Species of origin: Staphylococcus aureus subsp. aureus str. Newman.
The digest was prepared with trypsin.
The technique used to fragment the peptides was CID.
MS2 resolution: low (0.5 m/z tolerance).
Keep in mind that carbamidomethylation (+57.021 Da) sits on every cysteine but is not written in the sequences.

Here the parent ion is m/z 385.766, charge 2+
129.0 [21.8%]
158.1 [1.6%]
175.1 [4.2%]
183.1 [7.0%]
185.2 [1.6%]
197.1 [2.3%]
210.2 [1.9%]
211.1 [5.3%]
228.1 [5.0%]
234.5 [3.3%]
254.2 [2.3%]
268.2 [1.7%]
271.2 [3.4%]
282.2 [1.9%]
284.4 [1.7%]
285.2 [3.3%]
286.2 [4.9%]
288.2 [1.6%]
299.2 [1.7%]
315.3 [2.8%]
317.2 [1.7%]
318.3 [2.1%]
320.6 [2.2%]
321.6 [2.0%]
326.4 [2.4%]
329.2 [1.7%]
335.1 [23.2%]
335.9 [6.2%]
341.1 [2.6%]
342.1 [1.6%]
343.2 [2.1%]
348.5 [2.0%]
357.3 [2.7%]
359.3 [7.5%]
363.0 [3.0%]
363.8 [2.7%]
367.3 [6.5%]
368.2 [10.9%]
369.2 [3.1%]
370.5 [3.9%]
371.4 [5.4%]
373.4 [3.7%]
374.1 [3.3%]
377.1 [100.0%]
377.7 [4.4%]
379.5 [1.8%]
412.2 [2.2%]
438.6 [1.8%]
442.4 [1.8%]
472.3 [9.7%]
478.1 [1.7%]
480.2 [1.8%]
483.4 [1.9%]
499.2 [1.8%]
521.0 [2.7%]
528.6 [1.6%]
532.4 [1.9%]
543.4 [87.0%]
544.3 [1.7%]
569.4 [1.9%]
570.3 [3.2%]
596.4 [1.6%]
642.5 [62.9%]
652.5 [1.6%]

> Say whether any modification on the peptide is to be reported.
No, none to report.

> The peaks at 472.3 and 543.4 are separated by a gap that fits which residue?
The distance between the peaks is 71.1, which fits the residue mass of alanine (A), 71.0.

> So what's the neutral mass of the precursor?
Neutral mass: 769.517 Da; formula: (m/z − 1.00728) × 2.

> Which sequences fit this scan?
KVAIALR (prob. 0.99)

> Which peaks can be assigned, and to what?
175.1 y1+ | 211.1 b2-NH3+ | 228.1 b2+ | 359.3 y3+ | 377.1 parent-H2O++ | 472.3 y4+ | 543.4 y5+ | 544.3 y5+ M+1 | 642.5 y6+

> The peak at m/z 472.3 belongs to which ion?
m/z: 472.3 | Ion: y4+ | Description: the last 4 residues (IALR), charge 1+